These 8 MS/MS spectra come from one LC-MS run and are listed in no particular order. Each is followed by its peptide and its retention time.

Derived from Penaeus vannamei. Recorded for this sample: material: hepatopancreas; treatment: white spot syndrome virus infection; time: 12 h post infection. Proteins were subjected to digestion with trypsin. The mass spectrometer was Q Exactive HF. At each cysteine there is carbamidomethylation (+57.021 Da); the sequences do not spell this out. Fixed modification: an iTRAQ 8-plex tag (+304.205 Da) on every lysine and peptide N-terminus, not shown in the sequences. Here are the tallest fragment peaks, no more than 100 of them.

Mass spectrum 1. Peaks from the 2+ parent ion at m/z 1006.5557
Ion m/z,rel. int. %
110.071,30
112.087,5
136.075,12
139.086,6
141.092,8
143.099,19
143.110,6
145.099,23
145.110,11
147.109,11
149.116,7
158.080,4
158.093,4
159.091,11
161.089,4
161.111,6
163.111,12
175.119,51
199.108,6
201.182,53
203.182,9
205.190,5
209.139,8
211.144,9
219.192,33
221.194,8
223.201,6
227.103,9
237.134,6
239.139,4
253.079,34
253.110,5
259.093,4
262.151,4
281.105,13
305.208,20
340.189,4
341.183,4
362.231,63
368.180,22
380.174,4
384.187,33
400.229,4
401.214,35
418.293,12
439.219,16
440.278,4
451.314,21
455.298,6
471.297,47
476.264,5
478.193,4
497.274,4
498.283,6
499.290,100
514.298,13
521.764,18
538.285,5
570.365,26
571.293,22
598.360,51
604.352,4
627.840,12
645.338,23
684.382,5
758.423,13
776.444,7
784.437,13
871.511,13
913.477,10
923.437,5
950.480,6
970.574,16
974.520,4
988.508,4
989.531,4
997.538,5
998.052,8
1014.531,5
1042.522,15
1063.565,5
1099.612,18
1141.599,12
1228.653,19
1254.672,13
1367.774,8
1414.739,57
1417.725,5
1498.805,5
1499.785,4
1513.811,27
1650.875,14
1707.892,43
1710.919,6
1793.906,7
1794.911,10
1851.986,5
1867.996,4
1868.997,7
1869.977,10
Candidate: GHVWEEVLIMLPER (0.99)
Annotated peaks:
- b2, 499.290
- b1, 362.231
- y11, 1414.739
- y1, 175.119
- b3, 598.360
- a2, 471.297
- y3, 401.214
- y3-NH3, 384.187
- Imm-H, 110.071
- y12, 1513.811
- a3, 570.365
- y5, 645.338
- b7^2+, 571.293
- y10, 1228.653
- y9, 1099.612
- y8, 970.574
- b6, 1042.522
- y13, 1650.875
- b4, 784.437
- y7, 871.511
- y4, 514.298
- b8, 1254.672
- y6, 758.423
- b8^2+, 627.840
- b7, 1141.599
- Imm-W, 159.091
- b5, 913.477
- internal-LP, 211.144
- internal-PE, 227.103
- b9, 1367.774
- internal-HV-CO, 209.139
- precursor-NH3^2+, 998.052
- internal-HV, 237.134
- internal-PE-CO, 199.108
- b10, 1498.805
- a6, 1014.531
- Imm-R-NH3, 112.087
- precursor-H2O^2+, 997.538
- b9^2+, 684.382
- internal-EE, 259.093
- y4-NH3, 497.274
- internal-LPE, 340.189
- y1-NH3, 158.093
Recorded at 54.9 min

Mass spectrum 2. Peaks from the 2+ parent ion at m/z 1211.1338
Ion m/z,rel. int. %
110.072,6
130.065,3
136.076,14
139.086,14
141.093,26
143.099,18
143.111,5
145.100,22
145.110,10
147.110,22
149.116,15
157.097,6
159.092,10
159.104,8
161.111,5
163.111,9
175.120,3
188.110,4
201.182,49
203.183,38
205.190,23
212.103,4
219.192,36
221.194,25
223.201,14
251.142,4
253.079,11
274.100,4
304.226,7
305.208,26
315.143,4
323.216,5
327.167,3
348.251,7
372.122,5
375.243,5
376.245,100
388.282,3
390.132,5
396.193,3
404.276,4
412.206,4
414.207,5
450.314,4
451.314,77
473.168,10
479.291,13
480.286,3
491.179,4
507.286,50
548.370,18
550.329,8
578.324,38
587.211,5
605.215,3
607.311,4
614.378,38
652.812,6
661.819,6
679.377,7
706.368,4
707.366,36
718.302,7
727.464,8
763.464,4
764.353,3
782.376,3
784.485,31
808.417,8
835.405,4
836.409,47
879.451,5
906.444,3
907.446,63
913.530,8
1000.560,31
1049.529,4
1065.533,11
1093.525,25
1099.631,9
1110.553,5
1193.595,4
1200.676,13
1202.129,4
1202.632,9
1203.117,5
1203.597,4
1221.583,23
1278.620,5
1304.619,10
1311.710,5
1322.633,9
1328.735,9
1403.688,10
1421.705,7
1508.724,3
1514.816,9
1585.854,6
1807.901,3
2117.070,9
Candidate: AMAEEAWQTVSEGLYK (0.99)
Annotated peaks:
- b1, 376.245
- y1, 451.314
- b6, 907.446
- b2, 507.286
- b5, 836.409
- b3, 578.324
- y2, 614.378
- b4, 707.366
- y4, 784.485
- y6, 1000.560
- b7, 1093.525
- b8, 1221.583
- Imm-Y, 136.076
- y8, 1200.676
- a2, 479.291
- a7, 1065.533
- b9-H2O, 1304.619
- b10-H2O, 1403.688
- Imm-W, 159.092
- y9, 1328.735
- y7, 1099.631
- b9, 1322.633
- y10, 1514.816
- precursor-NH3^2+, 1202.632
- a5, 808.417
- y5, 913.530
- y3, 727.464
- a3, 550.329
- a1, 348.251
- b10, 1421.705
- a4, 679.377
- y11, 1585.854
- a6, 879.451
- y9-NH3, 1311.710
- internal-WQ, 315.143
- precursor-H2O^2+, 1202.129
- internal-SEG, 274.100
- a8, 1193.595
- b14, 1807.901
- b11, 1508.724
Recorded at 54.2 min

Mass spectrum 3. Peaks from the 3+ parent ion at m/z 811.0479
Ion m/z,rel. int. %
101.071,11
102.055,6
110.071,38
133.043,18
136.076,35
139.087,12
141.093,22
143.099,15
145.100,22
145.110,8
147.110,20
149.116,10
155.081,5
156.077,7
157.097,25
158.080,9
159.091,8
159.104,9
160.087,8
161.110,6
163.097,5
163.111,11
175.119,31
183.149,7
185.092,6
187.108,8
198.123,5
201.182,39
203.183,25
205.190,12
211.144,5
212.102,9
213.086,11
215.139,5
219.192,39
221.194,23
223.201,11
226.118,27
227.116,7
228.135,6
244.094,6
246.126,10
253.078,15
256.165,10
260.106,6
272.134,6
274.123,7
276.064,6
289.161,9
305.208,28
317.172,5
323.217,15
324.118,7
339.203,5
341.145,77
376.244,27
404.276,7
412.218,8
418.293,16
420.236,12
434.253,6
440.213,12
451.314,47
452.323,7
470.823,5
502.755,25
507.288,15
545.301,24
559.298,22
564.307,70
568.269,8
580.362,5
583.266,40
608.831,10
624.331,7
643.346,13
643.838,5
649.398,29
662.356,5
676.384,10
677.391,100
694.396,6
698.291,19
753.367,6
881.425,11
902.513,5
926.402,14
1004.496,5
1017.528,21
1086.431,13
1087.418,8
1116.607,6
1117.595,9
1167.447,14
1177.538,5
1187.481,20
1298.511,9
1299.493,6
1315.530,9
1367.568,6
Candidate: AMGIPQDVQTCDIDYMNR (0.99)
Annotated peaks:
- b4, 677.391
- internal-PQD, 341.145
- b3, 564.307
- y4, 583.266
- Imm-Y, 136.076
- y1, 175.119
- a4, 649.398
- b1, 376.244
- b7, 1017.528
- y9, 1187.481
- y5, 698.291
- Imm-C(cam), 133.043
- b2, 507.288
- y7, 926.402
- y8, 1086.431
- internal-PQDV, 440.213
- Imm-Q, 101.071
- y10, 1315.530
- y2, 289.161
- y10-NH3, 1298.511
- internal-PQDVQ, 568.269
- b8, 1116.607
- y2-NH3, 272.134
- internal-IPQ, 339.203
- b6, 902.513
Recorded at 43.5 min

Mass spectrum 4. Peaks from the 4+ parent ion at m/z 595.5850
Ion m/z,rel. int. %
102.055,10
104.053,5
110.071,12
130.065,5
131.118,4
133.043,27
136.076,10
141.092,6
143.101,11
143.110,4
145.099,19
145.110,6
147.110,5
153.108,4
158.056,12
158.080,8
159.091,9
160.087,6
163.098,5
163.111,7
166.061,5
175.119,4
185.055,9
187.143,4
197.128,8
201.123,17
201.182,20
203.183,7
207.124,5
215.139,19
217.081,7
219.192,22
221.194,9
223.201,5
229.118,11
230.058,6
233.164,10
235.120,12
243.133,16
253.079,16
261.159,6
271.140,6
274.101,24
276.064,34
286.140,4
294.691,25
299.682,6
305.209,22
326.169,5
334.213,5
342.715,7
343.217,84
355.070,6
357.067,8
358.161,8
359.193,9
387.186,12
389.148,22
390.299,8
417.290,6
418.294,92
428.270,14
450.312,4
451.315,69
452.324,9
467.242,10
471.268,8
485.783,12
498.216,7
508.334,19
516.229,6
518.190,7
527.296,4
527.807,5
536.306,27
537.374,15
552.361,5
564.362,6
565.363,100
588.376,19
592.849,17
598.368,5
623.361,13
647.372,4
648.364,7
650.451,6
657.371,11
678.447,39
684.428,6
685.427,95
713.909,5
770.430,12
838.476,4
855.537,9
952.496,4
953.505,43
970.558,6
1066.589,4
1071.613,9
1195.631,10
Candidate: LFICDLEITDGLPHK (0.99)
Annotated peaks:
- b2, 565.363
- y3, 685.427
- b1, 418.294
- y3^2+, 343.217
- y1, 451.315
- b5, 953.505
- b3, 678.447
- internal-CD, 276.064
- y7^2+, 536.306
- Imm-C(cam), 133.043
- y2^2+, 294.691
- internal-TDG, 274.101
- intact tag, 305.209
- internal-ICD, 389.148
- internal-IT, 215.139
- y2, 588.376
- internal-DL-CO, 201.123
- y8^2+, 592.849
- internal-LE, 243.133
- y5^2+, 428.270
- internal-ITDG, 387.186
- Imm-H, 110.071
- y6^2+, 485.783
- internal-PH, 235.120
- internal-DL, 229.118
- y9^2+, 657.371
- internal-FI-CO, 233.164
- b7, 1195.631
- Imm-E, 102.055
- y7, 1071.613
- y5, 855.537
- a1, 390.299
- internal-DLE, 358.161
- internal-IT-H2O, 197.128
- y9-H2O^2+, 648.364
- internal-TD, 217.081
- internal-CDLE, 518.190
- a3, 650.451
- internal-FI, 261.159
- y6, 970.558
- internal-PH-CO, 207.124
- y10^2+, 713.909
- b6, 1066.589
- internal-IT-CO, 187.143
- b4, 838.476
- internal-DGL, 286.140
- y7-H2O^2+, 527.296
Recorded at 53.4 min

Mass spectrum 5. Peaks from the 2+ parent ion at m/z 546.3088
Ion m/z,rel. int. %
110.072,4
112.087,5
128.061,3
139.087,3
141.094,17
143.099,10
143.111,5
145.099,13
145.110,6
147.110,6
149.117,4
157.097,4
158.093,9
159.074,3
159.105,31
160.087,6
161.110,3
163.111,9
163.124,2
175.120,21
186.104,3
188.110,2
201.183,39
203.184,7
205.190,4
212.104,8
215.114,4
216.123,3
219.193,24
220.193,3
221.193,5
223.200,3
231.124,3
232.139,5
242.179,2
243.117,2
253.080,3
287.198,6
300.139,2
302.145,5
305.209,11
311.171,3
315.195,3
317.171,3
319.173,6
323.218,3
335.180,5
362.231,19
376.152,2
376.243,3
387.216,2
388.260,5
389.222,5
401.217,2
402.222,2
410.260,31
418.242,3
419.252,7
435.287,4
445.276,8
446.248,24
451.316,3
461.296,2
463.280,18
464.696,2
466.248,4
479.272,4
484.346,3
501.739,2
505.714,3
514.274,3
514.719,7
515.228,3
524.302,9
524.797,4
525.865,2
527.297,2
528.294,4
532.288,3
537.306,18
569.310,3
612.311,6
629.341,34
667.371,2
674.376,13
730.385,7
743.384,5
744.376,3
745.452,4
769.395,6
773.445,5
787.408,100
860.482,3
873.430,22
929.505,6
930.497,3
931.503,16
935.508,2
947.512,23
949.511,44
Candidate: GTPNVSGR (0.99)
Annotated peaks:
- y6, 629.341
- y1, 175.120
- b1, 362.231
- b2, 463.280
- precursor-H2O^2+, 537.306
- b4, 674.376
- y1-NH3, 158.093
- b2-H2O, 445.276
- y7, 730.385
- y6-NH3, 612.311
- y3, 319.173
- y2, 232.139
- y3-NH3, 302.145
- b5, 773.445
- Imm-R-NH3, 112.087
- y2-NH3, 215.114
- a2, 435.287
- a5, 745.452
- y5-H2O, 514.274
- y5, 532.288
- b6, 860.482
- internal-PNV, 311.171
- y4, 418.242
- y4-NH3, 401.217
Recorded at 16.4 min

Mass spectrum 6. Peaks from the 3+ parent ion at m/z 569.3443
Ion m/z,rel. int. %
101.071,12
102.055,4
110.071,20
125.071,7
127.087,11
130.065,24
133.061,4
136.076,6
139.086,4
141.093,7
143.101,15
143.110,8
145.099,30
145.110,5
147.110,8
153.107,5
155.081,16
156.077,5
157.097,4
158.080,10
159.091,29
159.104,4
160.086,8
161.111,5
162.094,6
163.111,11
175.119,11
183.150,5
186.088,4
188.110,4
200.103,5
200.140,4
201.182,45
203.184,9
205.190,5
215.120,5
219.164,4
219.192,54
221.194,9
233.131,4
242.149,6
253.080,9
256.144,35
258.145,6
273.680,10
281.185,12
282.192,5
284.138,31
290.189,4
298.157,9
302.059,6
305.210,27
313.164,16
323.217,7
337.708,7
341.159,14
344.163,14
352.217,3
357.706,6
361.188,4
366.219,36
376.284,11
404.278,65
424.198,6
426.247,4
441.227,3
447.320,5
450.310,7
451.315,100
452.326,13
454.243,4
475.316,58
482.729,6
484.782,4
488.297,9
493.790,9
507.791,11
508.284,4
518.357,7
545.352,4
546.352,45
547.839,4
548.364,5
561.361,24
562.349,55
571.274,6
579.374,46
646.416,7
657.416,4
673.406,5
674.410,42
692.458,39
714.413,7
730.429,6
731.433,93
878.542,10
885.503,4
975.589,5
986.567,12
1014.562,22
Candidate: VAAQGPWLQK (0.99)
Annotated peaks:
- y1, 451.315
- b5, 731.433
- b1, 404.278
- b2, 475.316
- y2-NH3, 562.349
- y2, 579.374
- b3, 546.352
- b4, 674.410
- y3, 692.458
- internal-PW-CO, 256.144
- internal-PW, 284.138
- Imm-W, 159.091
- intact tag, 305.210
- y2-H2O, 561.361
- b7, 1014.562
- internal-GP, 155.081
- internal-GPW, 341.159
- Imm-Q, 101.071
- a7, 986.567
- internal-GP-CO, 127.087
- a1, 376.284
- y4, 878.542
- y5^2+, 488.297
- a4, 646.416
- a3, 518.357
- internal-LQ, 242.149
- internal-AQ, 200.103
- y5, 975.589
- a2, 447.320
- internal-QG, 186.088
- internal-GPWL, 454.243
- y2^2+, 290.189
Recorded at 38.8 min

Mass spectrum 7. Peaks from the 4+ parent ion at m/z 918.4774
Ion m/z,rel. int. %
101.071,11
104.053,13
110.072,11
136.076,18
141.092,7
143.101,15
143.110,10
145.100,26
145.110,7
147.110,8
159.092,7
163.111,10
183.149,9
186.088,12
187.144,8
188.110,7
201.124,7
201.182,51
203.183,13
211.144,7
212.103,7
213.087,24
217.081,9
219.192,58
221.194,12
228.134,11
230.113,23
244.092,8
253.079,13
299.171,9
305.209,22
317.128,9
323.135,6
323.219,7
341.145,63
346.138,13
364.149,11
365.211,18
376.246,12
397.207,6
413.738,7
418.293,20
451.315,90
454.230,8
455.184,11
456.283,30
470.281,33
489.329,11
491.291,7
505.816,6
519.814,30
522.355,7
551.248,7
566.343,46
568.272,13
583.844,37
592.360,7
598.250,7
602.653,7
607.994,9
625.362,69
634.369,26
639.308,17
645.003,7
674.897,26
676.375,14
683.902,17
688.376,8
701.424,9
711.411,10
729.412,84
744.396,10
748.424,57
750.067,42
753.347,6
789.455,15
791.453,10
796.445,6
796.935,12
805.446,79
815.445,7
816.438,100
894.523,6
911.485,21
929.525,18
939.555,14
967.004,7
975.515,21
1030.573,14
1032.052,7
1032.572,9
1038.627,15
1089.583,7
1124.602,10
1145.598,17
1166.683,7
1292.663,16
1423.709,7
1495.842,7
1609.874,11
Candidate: LSSHPIVQTVENPDQINAMFDTISYDK (0.99)
Annotated peaks:
- y4, 816.438
- y1, 451.315
- b4, 729.412
- b12^2+, 805.446
- b9-H2O^2+, 625.362
- internal-ENP, 341.145
- b11^2+, 748.424
- y2, 566.343
- b8^2+, 583.844
- b6^2+, 470.281
- b7^2+, 519.814
- b10-H2O^2+, 674.897
- b9^2+, 634.369
- internal-PD, 213.087
- internal-QT, 230.113
- b15^2+, 975.515
- b14^2+, 911.485
- b1, 418.293
- y5, 929.525
- Imm-Y, 136.076
- b4^2+, 365.211
- y7, 1145.598
- b10^2+, 683.902
- internal-PDQINA, 639.308
- y8, 1292.663
- b7, 1038.627
- y6, 1030.573
- b6, 939.555
- internal-FDT-H2O, 346.138
- Imm-M, 104.053
- internal-PDQIN, 568.272
- b12-NH3^2+, 796.935
- internal-NA, 186.088
- Imm-Q, 101.071
- b12, 1609.874
- internal-FDT, 364.149
- internal-VQ, 228.134
- internal-NPDQ, 455.184
- Imm-H, 110.072
- b18^2+, 1124.602
- b4-H2O, 711.411
- internal-DT, 217.081
- internal-INA, 299.171
- internal-NAM, 317.128
- internal-PI-CO, 183.149
- a4, 701.424
- internal-EN, 244.092
- internal-PDQI, 454.230
- b15-NH3^2+, 967.004
- b8, 1166.683
- b11, 1495.842
- b5^2+, 413.738
- internal-PI, 211.144
- internal-NP, 212.103
- internal-TV, 201.124
- b3, 592.360
- b16^2+, 1032.052
- y9, 1423.709
- internal-ENP-H2O, 323.135
- b12-H2O^2+, 796.445
Recorded at 52.9 min

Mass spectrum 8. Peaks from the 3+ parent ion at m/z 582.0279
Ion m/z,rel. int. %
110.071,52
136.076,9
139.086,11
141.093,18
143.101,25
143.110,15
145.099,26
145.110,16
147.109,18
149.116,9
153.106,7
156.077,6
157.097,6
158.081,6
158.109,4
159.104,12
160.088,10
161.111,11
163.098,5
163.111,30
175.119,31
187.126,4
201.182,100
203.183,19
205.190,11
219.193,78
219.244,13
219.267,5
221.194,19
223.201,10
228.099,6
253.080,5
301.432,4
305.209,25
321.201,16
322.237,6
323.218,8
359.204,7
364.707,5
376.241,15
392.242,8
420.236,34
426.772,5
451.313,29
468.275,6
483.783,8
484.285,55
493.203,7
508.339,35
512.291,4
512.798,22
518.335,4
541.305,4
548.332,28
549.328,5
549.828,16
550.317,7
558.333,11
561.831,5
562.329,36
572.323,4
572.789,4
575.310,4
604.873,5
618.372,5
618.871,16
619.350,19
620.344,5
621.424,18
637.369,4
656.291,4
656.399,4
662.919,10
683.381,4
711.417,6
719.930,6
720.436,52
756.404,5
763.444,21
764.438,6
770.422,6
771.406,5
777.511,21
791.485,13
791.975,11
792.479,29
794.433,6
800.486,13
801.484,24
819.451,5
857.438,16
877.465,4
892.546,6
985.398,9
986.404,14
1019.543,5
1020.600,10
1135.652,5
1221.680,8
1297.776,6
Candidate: DKDGVIGK (0.99)
Annotated peaks:
- b3^2+, 484.285
- b5^2+, 562.329
- y2, 508.339
- b1, 420.236
- y1, 451.313
- b4^2+, 512.798
- y5, 777.511
- y3, 621.424
- b6^2+, 618.871
- y7^2+, 662.919
- a1, 392.242
- y6, 892.546
- b2^2+, 426.772
Recorded at 24.1 min